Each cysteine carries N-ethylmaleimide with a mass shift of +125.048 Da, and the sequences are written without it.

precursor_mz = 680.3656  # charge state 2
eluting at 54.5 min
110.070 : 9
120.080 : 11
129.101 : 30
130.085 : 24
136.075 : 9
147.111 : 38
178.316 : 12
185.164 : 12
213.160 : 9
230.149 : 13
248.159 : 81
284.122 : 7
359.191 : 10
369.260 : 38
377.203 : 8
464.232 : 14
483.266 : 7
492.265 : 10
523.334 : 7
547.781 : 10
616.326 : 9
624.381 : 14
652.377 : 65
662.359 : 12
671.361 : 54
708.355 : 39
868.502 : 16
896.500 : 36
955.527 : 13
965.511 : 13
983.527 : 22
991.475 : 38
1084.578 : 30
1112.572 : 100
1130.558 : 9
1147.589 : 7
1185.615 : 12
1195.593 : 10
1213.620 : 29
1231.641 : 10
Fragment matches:
- 120.08: imm(F)
- 129.10: y1-H2O
- 130.09: y1-NH3
- 147.11: y1
- 185.16: a2
- 213.16: b2
- 230.15: y2-H2O
- 248.16: y2
- 284.12: int. PGE
- 359.19: y3-H2O
- 369.26: b3
- 377.20: y3
- 464.23: y4
- 483.27: b9-H2O++
- 492.27: b9++
- 523.33: b5
- 547.78: b10-H2O++
- 624.38: a6
- 652.38: b6
- 671.36: parent-H2O++
- 708.36: y6
- 868.50: a8
- 896.50: b8
- 965.51: b9-H2O
- 983.53: b9
- 991.48: y9
- 1084.58: a10
- 1112.57: b10
- 1130.56: y10-NH3
- 1147.59: y10
- 1195.59: b11-H2O
- 1213.62: b11
Match: VLRPGEPFSETK - 99%
Mods: none
Precursor mass error: -2.0 ppm
Backbone bonds with an ion: 8 of 11
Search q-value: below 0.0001
Precursor neutral mass: 1358.717 Da
Order not fixed by the main ion series: V1-L2, P4-G5, P7-F8

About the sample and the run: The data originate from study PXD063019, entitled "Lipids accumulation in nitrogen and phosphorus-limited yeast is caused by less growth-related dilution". The study's record names Yarrowia lipolytica and Rhodotorula toruloides. Sample conditions: strain: IFO0880; material: cells; method: label-free data-dependent acquisition, Orbitrap Fusion Lumos. Digestion of the proteins employed trypsin. How were the ions fragmented? By HCD.